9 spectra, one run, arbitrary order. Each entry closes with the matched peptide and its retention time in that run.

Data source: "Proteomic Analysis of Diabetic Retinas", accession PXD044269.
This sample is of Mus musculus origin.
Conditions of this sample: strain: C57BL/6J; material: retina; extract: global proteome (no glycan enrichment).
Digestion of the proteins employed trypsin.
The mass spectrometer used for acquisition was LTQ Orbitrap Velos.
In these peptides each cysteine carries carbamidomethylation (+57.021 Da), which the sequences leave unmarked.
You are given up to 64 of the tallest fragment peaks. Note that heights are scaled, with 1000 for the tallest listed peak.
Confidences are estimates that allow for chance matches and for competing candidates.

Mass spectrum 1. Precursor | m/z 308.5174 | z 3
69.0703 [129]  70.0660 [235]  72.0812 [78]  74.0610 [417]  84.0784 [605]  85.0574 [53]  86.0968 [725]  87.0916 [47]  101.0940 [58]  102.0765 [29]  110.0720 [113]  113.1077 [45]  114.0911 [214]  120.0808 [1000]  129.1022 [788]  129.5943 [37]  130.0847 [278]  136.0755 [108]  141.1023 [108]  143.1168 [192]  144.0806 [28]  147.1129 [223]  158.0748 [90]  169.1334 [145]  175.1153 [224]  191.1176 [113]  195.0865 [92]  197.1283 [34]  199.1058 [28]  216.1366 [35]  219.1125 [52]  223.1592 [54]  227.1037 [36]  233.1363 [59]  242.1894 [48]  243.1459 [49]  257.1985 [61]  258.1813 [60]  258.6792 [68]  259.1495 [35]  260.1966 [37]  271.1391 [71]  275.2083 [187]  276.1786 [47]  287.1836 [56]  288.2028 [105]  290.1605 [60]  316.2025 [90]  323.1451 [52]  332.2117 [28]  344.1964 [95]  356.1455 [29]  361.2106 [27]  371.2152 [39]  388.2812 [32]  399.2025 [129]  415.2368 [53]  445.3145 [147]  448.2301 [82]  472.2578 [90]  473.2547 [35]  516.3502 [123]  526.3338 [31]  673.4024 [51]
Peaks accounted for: imm(F) 120.0808; y1-H2O 129.1022; imm(L/I) 86.0968; y1++ 74.0610; y1-NH3 130.0847; y1 147.1129; y2 275.2083; y4 445.3145; y5 516.3502; int FA-CO 191.1176; b3-CH4SO 344.1964; b5-CH4SO 472.2578; y5++ 258.6792; y2-H2O 257.1985; y2-NH3 258.1813; prec-CH4SO+++ 287.1836; y4++ 223.1592; b4-CH4SO 415.2368; int FA 219.1125; y2-NH3++ 129.5943; b2-CH4SO 197.1283; y6++ 332.2117
Proposed peptide: M[Oxidation]IFAGIKK
Est. probability: 99%
Retention time: 24.5 min

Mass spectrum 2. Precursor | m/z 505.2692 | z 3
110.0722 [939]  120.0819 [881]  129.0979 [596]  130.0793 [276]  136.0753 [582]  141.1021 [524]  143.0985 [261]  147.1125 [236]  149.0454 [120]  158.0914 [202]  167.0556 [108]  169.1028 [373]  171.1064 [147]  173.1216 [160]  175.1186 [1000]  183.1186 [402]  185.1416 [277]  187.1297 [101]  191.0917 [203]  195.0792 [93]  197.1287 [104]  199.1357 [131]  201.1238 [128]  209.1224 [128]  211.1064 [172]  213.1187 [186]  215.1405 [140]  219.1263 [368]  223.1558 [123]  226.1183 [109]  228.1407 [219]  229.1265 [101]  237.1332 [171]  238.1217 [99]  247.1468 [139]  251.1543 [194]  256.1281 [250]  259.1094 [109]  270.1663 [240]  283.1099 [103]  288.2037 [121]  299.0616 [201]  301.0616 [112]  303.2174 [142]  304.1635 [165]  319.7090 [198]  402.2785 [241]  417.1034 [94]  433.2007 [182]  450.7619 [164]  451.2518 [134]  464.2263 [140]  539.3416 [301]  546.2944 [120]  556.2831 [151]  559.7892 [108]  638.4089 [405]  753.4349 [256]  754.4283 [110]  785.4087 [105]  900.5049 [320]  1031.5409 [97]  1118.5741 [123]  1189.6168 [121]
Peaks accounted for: y1 175.1186; imm(H) 110.0722; imm(F) 120.0819; y5 638.4089; y7 900.5049; y4 539.3416; y6 753.4349; int PAS 256.1281; y3 402.2785; y1-NH3 158.0914; y5++ 319.7090; b2-NH3 211.1064; y7++ 450.7619; y2 303.2174; y9 1118.5741; y10 1189.6168; y9++ 559.7892; y8 1031.5409
Proposed peptide: INPASMFDVHVKR
Est. probability: 99%
Retention time: 27.8 min

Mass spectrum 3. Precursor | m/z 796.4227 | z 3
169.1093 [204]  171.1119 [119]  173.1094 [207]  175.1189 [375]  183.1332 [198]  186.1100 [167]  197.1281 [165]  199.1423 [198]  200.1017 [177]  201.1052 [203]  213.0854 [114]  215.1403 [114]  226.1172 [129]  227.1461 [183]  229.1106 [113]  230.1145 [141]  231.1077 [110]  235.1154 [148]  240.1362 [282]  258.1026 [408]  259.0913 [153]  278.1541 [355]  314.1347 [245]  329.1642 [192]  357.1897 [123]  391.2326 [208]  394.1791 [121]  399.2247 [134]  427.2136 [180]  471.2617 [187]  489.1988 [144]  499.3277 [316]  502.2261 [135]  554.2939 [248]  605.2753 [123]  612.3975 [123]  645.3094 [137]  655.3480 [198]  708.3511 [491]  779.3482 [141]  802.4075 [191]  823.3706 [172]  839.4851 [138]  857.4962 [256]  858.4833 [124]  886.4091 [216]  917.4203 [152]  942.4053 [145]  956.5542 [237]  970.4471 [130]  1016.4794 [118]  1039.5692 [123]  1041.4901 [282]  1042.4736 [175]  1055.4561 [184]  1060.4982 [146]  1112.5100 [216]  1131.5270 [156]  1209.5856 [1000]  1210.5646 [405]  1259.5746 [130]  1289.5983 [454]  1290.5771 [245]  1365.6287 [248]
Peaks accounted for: y2 278.1541; b5 499.3277; b9 857.4962; y4 554.2939; b10 956.5542; y3 391.2326; y5 655.3480; y6 802.4075; y8-H2O 1042.4736; y9 1131.5270; y8 1060.4982; b9-H2O 839.4851; y11 1259.5746; b6 612.3975
Proposed peptide: KSVAILTSGVTAGAAEEFTYIMK
Est. probability: 99%
Retention time: 34.5 min

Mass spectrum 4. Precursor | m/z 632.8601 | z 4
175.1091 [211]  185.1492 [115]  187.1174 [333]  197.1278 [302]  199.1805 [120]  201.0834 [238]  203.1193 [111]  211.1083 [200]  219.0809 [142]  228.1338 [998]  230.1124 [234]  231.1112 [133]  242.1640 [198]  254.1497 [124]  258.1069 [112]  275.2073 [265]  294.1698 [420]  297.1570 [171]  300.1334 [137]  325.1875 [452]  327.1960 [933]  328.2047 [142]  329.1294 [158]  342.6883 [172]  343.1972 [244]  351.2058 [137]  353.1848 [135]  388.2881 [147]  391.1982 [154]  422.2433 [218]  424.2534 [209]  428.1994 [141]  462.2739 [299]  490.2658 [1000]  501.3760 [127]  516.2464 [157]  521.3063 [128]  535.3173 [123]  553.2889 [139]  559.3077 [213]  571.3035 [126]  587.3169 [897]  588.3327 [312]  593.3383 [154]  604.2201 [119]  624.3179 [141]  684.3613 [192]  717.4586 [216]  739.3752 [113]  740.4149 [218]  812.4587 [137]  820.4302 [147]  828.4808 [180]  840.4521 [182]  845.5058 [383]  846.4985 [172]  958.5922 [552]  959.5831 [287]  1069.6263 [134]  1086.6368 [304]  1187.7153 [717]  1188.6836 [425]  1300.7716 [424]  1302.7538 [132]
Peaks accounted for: b4 490.2658; b2 228.1338; b5 587.3169; y10 1187.7153; y8 958.5922; int PVGA 325.1875; y11 1300.7716; y7 845.5058; y9 1086.6368; int PV 197.1278; y2 275.2073; int LTQ 343.1972; int TQ 230.1124; y6 717.4586; b2-NH3 211.1083; b6 684.3613; b8 840.4521; y7-NH3 828.4808; int QVY 391.1982; y3 388.2881; int MS 219.0809; a8 812.4587; y9-NH3 1069.6263; y4 501.3760; int PVG 254.1497; y9-NH3++ 535.3173; int QE 258.1069
Proposed peptide: VQVYPPVGAMSVLTQLQESLLKK
Est. probability: 99%
Retention time: 39.4 min

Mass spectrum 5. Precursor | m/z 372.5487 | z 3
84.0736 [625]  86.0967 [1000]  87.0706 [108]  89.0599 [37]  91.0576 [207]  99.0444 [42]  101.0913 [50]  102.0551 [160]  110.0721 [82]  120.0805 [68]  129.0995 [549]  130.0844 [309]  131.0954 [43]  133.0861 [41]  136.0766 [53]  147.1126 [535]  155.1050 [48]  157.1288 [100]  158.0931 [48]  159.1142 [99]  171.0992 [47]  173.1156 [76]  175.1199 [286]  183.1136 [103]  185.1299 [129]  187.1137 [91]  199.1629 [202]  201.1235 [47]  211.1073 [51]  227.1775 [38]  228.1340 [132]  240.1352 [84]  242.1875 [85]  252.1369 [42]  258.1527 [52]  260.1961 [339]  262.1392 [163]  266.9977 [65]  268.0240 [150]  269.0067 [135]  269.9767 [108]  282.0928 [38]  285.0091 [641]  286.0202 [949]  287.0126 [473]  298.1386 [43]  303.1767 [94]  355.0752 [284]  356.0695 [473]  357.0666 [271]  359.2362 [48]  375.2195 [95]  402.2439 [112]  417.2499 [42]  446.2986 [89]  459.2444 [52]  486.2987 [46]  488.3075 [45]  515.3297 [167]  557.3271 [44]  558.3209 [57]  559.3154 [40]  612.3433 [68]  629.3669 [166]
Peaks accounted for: imm(L/I) 86.0967; y1 147.1126; y2 260.1961; y1-NH3 130.0844; b2 185.1299; y3 375.2195; y2-H2O 242.1875; y6-H2O 612.3433; prec++ 558.3209; b5 486.2987
Proposed peptide: LATTVSAPDLK
Est. probability: 95%
Retention time: 15.6 min

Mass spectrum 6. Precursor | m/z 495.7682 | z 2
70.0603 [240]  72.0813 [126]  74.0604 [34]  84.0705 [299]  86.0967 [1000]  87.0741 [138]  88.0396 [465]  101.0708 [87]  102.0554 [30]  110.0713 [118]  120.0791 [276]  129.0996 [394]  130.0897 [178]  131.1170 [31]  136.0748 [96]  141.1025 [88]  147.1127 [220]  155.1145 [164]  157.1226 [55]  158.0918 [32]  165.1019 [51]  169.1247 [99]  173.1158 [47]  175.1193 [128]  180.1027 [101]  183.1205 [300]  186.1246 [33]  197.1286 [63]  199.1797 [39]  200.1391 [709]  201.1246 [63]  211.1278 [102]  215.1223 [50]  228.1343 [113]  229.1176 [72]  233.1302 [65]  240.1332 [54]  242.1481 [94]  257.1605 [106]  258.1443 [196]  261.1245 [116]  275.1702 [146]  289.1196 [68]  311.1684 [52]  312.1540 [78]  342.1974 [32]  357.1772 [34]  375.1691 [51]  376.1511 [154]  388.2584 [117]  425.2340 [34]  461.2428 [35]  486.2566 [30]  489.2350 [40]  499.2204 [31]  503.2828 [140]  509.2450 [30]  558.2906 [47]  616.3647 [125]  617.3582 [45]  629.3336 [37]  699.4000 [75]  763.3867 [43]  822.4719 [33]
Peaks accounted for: imm(L/I) 86.0967; a2 200.1391; imm(D) 88.0396; y1 147.1127; y2-NH3 258.1443; int M[Oxidation]ID 376.1511; y2 275.1702; y4 503.2828; y5 616.3647; y3 388.2584; b2 228.1343; y2-H2O 257.1605; imm(Q) 101.0708; y6-CH4SO 699.4000; b3-CH4SO 311.1684; b3 375.1691; int LM[Oxidation]ID 489.2350; int DIQ 357.1772; y4-NH3 486.2566
Proposed peptide: NLM[Oxidation]IDIQK
Est. probability: 99%
Retention time: 23.4 min

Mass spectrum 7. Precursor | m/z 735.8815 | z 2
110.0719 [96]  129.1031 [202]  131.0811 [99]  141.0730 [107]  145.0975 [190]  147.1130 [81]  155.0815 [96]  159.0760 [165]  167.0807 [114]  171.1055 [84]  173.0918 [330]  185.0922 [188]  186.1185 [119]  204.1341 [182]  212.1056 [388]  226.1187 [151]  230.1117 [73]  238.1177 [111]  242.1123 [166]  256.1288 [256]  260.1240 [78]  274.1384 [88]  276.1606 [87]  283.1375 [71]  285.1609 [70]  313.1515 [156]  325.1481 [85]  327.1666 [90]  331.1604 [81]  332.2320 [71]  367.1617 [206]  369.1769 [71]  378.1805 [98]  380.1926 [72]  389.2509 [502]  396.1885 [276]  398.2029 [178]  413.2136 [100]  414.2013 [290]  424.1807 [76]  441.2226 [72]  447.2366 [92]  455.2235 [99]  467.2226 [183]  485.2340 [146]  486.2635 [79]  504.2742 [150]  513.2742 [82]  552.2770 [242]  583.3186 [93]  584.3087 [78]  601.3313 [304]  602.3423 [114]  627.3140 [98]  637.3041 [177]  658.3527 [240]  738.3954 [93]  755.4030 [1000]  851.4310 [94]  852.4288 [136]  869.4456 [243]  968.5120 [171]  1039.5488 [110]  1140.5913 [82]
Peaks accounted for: y8 755.4030; y4 389.2509; b3-H2O 212.1056; int AT 173.0918; y6 601.3313; b5-H2O 414.2013; int ATT-H2O 256.1288; y9 869.4456; int PGPDGK 552.2770; y7 658.3527; int PGPD 367.1617; y1-H2O 129.1031; int AT-CO 145.0975; y2 204.1341; int PDGK 398.2029; y10 968.5120; int SAT-H2O 242.1123; b2 159.0760; b4-H2O 313.1515; y5 504.2742; b6-H2O 485.2340; b10-H2O 852.4288; y11 1039.5488; int PDGKG 455.2235; a2 131.0811; int PG 155.0815; y9-H2O 851.4310; y6-H2O 583.3186; int ATT 274.1384; y12 1140.5913; y1 147.1130; b4 331.1604; y5-H2O 486.2635; b7-H2O 584.3087; int SAT 260.1240; int PGPDG 424.1807; b3 230.1117; y3 332.2320
Proposed peptide: ASATTAVNPGPDGKGK
Est. probability: 99%
Retention time: 11.9 min

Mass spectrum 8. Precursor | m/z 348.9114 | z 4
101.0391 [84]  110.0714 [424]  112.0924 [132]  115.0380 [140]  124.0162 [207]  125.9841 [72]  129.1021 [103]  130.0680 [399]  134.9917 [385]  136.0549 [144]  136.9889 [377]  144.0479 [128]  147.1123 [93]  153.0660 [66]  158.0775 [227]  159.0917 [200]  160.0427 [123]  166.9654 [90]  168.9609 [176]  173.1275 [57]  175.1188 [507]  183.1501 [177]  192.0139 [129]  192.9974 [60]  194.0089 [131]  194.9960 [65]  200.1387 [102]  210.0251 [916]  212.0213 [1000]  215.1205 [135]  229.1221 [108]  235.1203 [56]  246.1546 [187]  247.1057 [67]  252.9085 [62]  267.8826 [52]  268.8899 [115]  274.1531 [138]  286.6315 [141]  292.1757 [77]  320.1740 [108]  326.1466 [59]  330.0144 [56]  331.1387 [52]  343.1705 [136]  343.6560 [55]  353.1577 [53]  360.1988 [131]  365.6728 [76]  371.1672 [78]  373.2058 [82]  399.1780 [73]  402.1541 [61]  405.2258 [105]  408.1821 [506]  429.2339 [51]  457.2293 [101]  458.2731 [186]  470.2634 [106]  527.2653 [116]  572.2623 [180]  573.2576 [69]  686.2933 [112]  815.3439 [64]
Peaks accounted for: y1 175.1188; b6++ 408.1821; imm(H) 110.0714; imm(W) 159.0917; y2 246.1546; b4 572.2623; b4++ 286.6315; y3-NH3 343.1705; y3 360.1988; b3++ 229.1221; b2 320.1740; b3 457.2293; a2 292.1757; b6-H2O++ 399.1780; b6 815.3439; a3 429.2339
Proposed peptide: RYHDWGAM[Oxidation]NAR
Est. probability: 99%
Retention time: 14.3 min

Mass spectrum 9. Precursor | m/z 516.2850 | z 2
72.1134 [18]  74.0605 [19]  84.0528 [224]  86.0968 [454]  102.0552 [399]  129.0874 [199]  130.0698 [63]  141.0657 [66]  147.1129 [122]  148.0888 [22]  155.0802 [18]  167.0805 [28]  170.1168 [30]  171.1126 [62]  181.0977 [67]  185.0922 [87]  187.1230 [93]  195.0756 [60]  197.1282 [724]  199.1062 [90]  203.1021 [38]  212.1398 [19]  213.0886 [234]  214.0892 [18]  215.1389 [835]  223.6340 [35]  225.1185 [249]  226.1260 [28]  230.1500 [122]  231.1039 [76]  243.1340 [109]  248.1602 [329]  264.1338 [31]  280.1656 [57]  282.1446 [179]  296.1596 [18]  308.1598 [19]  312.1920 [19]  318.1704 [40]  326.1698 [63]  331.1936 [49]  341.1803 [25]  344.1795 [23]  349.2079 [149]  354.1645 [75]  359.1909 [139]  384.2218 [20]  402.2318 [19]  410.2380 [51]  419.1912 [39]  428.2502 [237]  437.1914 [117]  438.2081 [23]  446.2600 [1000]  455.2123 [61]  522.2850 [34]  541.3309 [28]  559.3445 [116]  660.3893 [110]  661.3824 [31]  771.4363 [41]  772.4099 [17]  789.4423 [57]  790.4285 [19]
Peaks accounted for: y4 446.2600; a2 215.1389; imm(L/I) 86.0968; a1 102.0552; y2 248.1602; y4-H2O 428.2502; y3 349.2079; y2-H2O 230.1500; y1 147.1129; y5 559.3445; y6 660.3893; b2 243.1340; int PT 199.1062; int TT-H2O 185.0922; b3-H2O 354.1645; int PT-H2O 181.0977; int PT-CO 171.1126; b4-H2O 455.2123; y7 789.4423; y3-H2O 331.1936; int TT 203.1021; y4++ 223.6340; y5-H2O 541.3309; a3 344.1795; int TLP 312.1920; imm(T) 74.0605; y7-NH3 772.4099
Proposed peptide: ELETLPTTK
Est. probability: 99%
Retention time: 16.2 min